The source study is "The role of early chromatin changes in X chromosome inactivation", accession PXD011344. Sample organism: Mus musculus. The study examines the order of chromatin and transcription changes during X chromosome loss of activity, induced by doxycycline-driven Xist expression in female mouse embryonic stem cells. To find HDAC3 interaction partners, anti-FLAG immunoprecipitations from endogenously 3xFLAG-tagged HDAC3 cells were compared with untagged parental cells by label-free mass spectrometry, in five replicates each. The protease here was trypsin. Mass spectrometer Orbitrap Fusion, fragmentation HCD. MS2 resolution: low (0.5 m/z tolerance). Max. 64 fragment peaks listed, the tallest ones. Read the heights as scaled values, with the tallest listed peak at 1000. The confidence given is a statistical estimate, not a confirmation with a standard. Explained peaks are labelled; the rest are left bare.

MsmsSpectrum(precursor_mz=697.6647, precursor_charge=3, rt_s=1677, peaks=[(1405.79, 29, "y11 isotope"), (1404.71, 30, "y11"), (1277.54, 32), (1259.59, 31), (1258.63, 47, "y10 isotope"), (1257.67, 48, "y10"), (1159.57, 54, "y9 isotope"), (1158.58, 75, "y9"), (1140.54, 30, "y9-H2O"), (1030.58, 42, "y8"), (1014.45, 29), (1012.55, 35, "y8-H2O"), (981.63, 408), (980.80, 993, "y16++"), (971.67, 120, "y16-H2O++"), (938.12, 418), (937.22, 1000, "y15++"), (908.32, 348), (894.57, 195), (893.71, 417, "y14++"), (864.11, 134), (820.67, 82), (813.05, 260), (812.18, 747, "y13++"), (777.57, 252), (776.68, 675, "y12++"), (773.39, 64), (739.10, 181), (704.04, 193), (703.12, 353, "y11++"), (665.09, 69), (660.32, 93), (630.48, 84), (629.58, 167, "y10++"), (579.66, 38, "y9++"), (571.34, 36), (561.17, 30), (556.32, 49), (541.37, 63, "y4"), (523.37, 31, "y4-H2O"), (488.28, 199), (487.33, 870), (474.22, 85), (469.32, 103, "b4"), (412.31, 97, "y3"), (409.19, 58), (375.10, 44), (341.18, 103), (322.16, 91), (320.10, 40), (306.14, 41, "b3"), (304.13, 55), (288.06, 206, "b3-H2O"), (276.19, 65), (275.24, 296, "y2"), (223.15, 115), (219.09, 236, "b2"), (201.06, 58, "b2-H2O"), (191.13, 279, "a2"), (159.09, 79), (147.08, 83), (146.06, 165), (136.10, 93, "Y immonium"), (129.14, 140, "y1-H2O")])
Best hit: MSSYAFFVQTCREEHKK 99%
Theoretical neutral mass: 2089.9714 Da | Mass error: +0.4 ppm | Bonds covered: 12 of 16 | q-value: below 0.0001 | Stretches of unproven order: T10-E13